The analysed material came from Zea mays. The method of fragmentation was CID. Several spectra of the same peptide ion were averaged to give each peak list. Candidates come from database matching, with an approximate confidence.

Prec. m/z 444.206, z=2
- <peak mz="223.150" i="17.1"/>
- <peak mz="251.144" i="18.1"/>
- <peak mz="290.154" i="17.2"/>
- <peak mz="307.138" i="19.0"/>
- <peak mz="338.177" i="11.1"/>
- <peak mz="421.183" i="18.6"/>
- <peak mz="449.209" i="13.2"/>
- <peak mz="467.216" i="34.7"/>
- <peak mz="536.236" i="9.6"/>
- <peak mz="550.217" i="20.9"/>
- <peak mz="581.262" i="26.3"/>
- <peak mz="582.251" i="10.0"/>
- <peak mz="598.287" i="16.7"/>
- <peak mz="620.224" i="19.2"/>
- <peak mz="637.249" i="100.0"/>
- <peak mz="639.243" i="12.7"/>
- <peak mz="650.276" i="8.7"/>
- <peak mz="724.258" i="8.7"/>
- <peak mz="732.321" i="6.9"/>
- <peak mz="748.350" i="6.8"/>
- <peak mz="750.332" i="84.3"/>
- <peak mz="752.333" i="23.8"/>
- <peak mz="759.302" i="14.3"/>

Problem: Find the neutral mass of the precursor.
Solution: That works out to 886.397 Da: (m/z − 1.00728) × 2.

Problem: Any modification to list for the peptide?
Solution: Yes, the peptide carries carbamidomethylation on C6.

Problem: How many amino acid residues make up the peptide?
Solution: It has 7 residues.

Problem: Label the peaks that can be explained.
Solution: y2 +C(cam)K (307.138) | y3 +N (421.183) | y4 +E (550.217) | y5 +S (637.249) | y6 +L (750.332) | b2 +HL (251.144) | b3 +S (338.177) | b4 +E (467.216) | b5 +N (581.262) | y5-NH3 (620.224) | y6-H2O (732.321) | b4-H2O (449.209) | b6-NH3 (724.258) | a2 (223.150)

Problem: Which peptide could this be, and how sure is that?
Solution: HLSENC(cam)K [high]

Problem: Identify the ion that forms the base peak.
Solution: The ion observed at m/z 637.249 is y5. It represents the last 5 residues (SENCK), charge 1+.